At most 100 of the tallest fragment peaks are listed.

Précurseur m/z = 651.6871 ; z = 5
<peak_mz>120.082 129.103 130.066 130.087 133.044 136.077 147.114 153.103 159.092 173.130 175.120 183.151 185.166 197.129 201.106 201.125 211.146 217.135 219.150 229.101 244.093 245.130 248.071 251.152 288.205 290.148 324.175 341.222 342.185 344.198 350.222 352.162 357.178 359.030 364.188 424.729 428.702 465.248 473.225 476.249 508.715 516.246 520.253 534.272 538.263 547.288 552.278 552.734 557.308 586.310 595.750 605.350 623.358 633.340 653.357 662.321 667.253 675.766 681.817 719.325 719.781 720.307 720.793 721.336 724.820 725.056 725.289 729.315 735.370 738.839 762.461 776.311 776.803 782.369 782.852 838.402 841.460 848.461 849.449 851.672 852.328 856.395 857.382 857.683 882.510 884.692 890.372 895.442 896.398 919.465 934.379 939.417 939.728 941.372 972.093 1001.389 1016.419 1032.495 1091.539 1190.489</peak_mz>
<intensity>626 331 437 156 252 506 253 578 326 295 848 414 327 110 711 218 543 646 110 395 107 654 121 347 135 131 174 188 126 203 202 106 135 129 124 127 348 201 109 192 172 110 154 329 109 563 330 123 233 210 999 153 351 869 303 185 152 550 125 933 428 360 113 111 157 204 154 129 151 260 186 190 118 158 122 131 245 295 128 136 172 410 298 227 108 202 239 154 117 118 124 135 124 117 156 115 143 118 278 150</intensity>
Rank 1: LPMPFVGDELHHSGWNSC(cam)SSC(cam)HGDASVDR [firm]
Chemical formula: C136H200N42O46S3
Theoretical neutral mass: 3253.3764 Da
Mass error: +7.0 ppm
Explained intensity: 33%
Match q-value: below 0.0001
Annotated peaks: imm(F) 120.082; imm(C(cam)) 133.044; imm(W) 159.092; y1 175.120; a2 183.151; b2 211.146; int(GDA) 244.093; y2 290.148; b3-H2O 324.175; b3 342.185; int(PFV) 344.198; y8²⁺ 428.702; int(PMPF) 473.225; y4 476.249; y9²⁺ 508.715; int(PFVGD) 516.246; y5 547.288; b5 586.310; y11²⁺ 595.750; y6 662.321; y12-NH3²⁺ 667.253; y12²⁺ 675.766; y14²⁺ 776.311; y8 856.395; y24³⁺ 890.372; y17²⁺ 941.372; y18-NH3²⁺ 1001.389; y9 1016.419; y11 1190.489

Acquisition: Sample species: Arabidopsis thaliana. Experimental condition: strain: Col-0; genotype: wild type; material: seedlings (cotyledons); treatment: lincomycin; time: 6 days after sowing; extract: soluble protein fraction. Digest: trypsin. The instrument was Q Exactive.